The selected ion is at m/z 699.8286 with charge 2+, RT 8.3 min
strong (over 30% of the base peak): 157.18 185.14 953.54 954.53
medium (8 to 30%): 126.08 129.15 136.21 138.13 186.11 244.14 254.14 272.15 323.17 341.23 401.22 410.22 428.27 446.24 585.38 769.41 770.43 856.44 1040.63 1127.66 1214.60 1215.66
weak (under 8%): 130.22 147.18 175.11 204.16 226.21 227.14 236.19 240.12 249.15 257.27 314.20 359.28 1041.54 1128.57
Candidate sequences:
* SPSSSPSPSPSPER | very high, 99%
Modified residues: none
Chemical formula: C57H91N17O24
Monoisotopic mass: 1397.6423 Da
Mass error: +0.3 ppm
Matched intensity: 78%
Protein: Calcium uniporter protein (LOC725974, A0A7M7MQ28)
Protein positions: 387-400
Neutral mass: 1397.643 Da
Assignments:
- a2, 157.18
- y1, 175.11
- b2, 185.14
- a3, 244.14
- b3-H2O, 254.14
- b3, 272.15
- b4-H2O, 341.23
- b4, 359.28
- y3, 401.22
- b5-H2O, 428.27
- b5, 446.24
- y5, 585.38
- y7, 769.41
- y7 isotope, 770.43
- y8, 856.44
- y9, 953.54
- y9 isotope, 954.53
- y10, 1040.63
- y10 isotope, 1041.54
- y11, 1127.66
- y11 isotope, 1128.57
- y12, 1214.60
- y12 isotope, 1215.66

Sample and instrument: organism=Apis mellifera. Sample conditions: material: hemocytes; extract: cell-surface tryptic shaving peptides. Proteins were subjected to digestion with trypsin. Acquisition details: instrument Orbitrap Exploris 240, fragmentation HCD. The fragment scans are low resolution (about ±0.5 m/z).